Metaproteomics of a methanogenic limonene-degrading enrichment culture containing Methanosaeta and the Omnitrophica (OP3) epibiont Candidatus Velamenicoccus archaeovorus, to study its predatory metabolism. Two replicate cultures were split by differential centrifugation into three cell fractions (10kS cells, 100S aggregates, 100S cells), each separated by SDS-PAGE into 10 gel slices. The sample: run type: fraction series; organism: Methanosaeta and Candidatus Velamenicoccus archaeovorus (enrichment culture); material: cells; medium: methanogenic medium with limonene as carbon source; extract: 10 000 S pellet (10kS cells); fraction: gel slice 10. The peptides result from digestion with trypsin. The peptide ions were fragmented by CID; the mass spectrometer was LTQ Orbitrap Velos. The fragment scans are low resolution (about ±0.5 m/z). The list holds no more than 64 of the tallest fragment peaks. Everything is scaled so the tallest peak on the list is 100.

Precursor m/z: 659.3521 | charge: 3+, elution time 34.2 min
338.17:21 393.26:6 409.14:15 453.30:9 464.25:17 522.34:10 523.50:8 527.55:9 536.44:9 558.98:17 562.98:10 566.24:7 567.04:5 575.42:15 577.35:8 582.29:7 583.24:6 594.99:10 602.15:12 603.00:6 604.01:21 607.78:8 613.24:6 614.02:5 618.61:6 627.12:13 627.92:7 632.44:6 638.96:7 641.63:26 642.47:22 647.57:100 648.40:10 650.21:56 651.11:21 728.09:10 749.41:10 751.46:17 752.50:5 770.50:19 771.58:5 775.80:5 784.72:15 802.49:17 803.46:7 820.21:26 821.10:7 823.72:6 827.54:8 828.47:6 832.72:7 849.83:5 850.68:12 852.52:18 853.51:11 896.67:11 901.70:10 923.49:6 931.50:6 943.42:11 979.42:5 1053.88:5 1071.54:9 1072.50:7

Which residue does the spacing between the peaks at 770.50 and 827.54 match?
That is a gap of 57.04, so it matches glycine (G) (residue mass 57.02).

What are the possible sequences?
1. ALKTEVQGPEATTQIAYR (prob. 99%)

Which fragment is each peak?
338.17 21 y2
393.26 6 ?
409.14 15 y3
453.30 9 ?
464.25 17 ?
522.34 10 y4
523.50 8 ?
527.55 9 b10^2+
536.44 9 ?
558.98 17 ?
562.98 10 b11^2+
566.24 7 ?
567.04 5 ?
575.42 15 y10^2+
577.35 8 ?
582.29 7 ?
583.24 6 ?
594.99 10 y11-18^2+
602.15 12 ?
603.00 6 ?
604.01 21 y11^2+
607.78 8 ?
613.24 6 ?
614.02 5 ?
618.61 6 ?
627.12 13 ?
627.92 7 ?
632.44 6 y5-18
638.96 7 ?
641.63 26 ?
642.47 22 ?
647.57 100 ?
648.40 10 ?
650.21 56 y5
651.11 21 y5 M+1
728.09 10 b14^2+
749.41 10 ?
751.46 17 y6
752.50 5 ?
770.50 19 b7
771.58 5 b7 M+1
775.80 5 ?
784.72 15 b15^2+
802.49 17 ?
803.46 7 ?
820.21 26 b16^2+
821.10 7 ?
823.72 6 ?
827.54 8 b8
828.47 6 ?
832.72 7 ?
849.83 5 ?
850.68 12 ?
852.52 18 y7
853.51 11 y7 M+1
896.67 11 y16^2+
901.70 10 b17^2+
923.49 6 y8
931.50 6 ?
943.42 11 ?
979.42 5 ?
1053.88 5 ?
1071.54 9 ?
1072.50 7 ?

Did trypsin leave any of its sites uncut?
1; cleavage was missed after K3.

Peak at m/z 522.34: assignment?
You are looking at y4 at m/z 522.34, which corresponds to the last 4 residues (IAYR), charge 1+.